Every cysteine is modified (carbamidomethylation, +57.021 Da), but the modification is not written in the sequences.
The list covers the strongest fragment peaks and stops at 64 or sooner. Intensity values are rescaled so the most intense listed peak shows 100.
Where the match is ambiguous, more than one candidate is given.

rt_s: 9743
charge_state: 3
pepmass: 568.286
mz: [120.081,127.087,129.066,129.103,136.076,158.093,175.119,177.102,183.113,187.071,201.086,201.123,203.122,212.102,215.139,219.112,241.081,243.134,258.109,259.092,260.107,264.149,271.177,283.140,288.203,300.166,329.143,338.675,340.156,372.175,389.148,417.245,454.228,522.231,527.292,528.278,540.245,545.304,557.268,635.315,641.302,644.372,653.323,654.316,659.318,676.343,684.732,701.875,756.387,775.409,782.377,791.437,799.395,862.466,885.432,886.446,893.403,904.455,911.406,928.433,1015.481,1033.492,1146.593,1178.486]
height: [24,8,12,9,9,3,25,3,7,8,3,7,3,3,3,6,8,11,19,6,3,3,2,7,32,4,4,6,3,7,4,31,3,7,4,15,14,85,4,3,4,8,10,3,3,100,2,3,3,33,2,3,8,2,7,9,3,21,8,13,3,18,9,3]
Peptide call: [Carbamyl]-AGEAGKLEEVMQELR 0.60 or AGEAGK[Carbamyl]LEEVMQELR 0.35
The fragments leave the site open.
Protein match: Coronin-1B (CORO1B, Q9BR76) | Taxon: Homo sapiens
Peak identities under the best match: 129.066 = int(AG) | 158.093 = y1-NH3+ | 175.119 = y1+ | 187.071 = int(GE) | 201.086 = int(EA) | 215.139 = int(LE-CO) | 241.081 = int(EE-H2O) | 243.134 = int(LE) | 258.109 = int(QE) | 259.092 = int(EE) | 260.107 = int(MQ) | 264.149 = y4-H2O++ | 271.177 = y2-NH3+ | 288.203 = y2+ | 338.675 = y5++ | 372.175 = int(LEE) | 389.148 = int(MQE) | 417.245 = y3+ | 527.292 = y4-H2O+ | 528.278 = y4-NH3+ | 540.245 = b6-NH3+ | 545.304 = y4+ | 557.268 = b6+ | 653.323 = b7-NH3+ | 659.318 = y5-NH3+ | 676.343 = y5+ | 701.875 = y12++ | 775.409 = y6+ | 799.395 = b8+ | 886.446 = y7-H2O+ | 904.455 = y7+ | 911.406 = b9-NH3+ | 928.433 = b9+ | 1015.481 = y8-H2O+ | 1033.492 = y8+ | 1146.593 = y9+

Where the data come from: The sample is from Homo sapiens. Sample conditions: strain: LoVo. The digest was prepared with trypsin. The fragmentation method was HCD.